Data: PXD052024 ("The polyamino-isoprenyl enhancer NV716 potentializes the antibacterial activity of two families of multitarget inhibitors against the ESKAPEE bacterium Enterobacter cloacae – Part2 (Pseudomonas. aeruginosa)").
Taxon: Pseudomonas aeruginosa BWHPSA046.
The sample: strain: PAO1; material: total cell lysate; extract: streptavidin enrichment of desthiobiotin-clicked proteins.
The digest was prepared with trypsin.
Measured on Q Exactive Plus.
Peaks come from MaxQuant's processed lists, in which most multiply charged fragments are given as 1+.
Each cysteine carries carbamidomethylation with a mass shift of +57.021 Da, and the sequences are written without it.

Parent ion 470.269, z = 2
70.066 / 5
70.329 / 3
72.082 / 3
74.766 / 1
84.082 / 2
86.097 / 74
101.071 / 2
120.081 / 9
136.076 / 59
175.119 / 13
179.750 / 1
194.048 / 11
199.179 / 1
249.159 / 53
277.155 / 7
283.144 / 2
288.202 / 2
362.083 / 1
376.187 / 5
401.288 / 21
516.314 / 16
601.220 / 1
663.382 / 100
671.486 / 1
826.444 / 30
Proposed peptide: LYFDLIR (confidence 0.99)
Calculated monoisotopic mass: 938.5226 Da | Bond coverage: 6 of 6 | Residues whose order the peaks leave open: none
Annotated peaks: 175.119 [y1], 288.202 [y2], 401.288 [y3], 516.314 [y4], 663.382 [y5], 826.444 [y6], 277.155 [b2], 249.159 [a2], 376.187 [internal FDL], 86.097 [L/I immonium], 120.081 [F immonium], 136.076 [Y immonium]